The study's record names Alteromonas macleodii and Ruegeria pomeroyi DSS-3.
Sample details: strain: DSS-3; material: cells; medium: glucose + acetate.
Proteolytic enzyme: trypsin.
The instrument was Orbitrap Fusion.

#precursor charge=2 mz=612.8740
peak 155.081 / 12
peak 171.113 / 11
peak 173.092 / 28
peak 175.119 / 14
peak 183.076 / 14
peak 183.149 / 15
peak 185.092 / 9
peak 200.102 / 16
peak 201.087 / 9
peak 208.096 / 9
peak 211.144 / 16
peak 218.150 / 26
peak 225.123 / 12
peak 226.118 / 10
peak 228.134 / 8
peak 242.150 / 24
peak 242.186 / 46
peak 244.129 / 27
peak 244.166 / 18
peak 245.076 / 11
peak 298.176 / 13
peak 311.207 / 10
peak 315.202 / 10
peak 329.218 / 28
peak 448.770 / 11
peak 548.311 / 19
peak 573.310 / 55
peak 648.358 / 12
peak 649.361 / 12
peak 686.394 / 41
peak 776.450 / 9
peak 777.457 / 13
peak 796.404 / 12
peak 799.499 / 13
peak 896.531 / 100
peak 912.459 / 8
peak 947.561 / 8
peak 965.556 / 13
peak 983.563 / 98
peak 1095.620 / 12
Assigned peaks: y1 +R = 175.119 | y5 = 573.310 | y6 +I = 686.394 | y8 +PL = 896.531 | y8^2+ = 448.770 | y9 +S = 983.563 | b2 +LK = 242.186 | b3 +S = 329.218 | y9-H2O = 965.556 | b3-H2O = 311.207 | internal IG = 171.113 | internal PL-CO = 183.149 | internal SP = 185.092 | internal PL = 211.144 | internal IN = 228.134 | internal SPL = 298.176
Proposed peptides:
1. LKSPLIGINNR 0.99
Mods: none; Theoretical neutral mass: 1223.7350 Da; Error: -1.3 ppm; Explained intensity: 59%; Bonds covered: 5 of 10; Source protein: Indole-3-glycerol phosphate synthase (trpC, Q5LRH7); Protein's organism: Ruegeria pomeroyi; Precursor neutral mass: 1223.733 Da; Order not fixed by the main ion series: L1-K2, P4-L5, G7-N10